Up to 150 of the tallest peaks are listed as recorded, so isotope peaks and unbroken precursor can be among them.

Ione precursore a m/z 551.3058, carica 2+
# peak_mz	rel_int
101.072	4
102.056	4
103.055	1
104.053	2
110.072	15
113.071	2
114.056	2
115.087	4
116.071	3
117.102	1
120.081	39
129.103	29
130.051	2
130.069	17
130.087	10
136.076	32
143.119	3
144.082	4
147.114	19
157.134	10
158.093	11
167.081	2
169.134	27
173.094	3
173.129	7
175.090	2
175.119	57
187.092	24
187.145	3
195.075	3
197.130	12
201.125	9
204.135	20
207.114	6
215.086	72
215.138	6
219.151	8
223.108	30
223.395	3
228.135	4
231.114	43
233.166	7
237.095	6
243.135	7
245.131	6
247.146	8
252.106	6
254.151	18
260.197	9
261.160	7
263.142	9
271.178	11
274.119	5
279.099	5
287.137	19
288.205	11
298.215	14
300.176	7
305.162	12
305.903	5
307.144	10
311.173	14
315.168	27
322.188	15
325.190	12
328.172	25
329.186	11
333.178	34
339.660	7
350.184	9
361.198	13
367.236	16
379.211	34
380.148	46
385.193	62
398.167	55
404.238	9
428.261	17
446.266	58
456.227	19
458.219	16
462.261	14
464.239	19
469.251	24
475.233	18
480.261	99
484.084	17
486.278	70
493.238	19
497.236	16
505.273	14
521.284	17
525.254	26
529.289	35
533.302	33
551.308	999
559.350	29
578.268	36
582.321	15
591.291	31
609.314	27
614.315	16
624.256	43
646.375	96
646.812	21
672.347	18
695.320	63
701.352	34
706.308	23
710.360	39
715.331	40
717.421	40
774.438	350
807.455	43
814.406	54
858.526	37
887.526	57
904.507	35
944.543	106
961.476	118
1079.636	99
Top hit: [+26.0157]-MGLGASLLEGK
ID confidence: good
PTMs: an acetaldehyde adduct on the N-terminus
Theoretical neutral mass: 1100.5900 Da
Matched intensity: 53%
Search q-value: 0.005
Measured neutral mass: 1100.597 Da
Residues the ladder does not order: none
Ions assigned:
imm E	102.06
imm M	104.05
y1-H2O	129.10
a1	130.07
y1-NH3	130.09
y1	147.11
a2	187.09
y2	204.14
b2	215.09
GLG internal	228.14
a3	300.18
y3-H2O	315.17
b3	328.17
LGAS internal	329.19
y3	333.18
y8-NH3++	379.21
b4	385.19
y4	446.27
b5	456.23
b6-H2O	525.25
prec++	551.31
y5	559.35
y6	646.38
y7	717.42
y8	774.44
y9	887.53
y10	944.54

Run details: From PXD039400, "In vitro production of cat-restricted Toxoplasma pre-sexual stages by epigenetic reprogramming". Species in the dataset: Homo sapiens and Toxoplasma gondii RH. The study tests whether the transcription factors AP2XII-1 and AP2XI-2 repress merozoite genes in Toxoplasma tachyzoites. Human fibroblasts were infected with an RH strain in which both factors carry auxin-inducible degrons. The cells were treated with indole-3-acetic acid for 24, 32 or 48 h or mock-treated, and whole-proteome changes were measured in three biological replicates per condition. Experimental condition: strain: RH AP2XII-1 mAID / AP2XI-2 mAID; material: infected human foreskin fibroblast cells; genotype: AP2XII-1 and AP2XI-2 conditional double knockdown (auxin-inducible degron); treatment: indole-3-acetic acid (AP2 depletion); time: 48 h; medium: DMEM with 10% fetal bovine serum. For digestion, trypsin was used. Acquired on Q Exactive HF.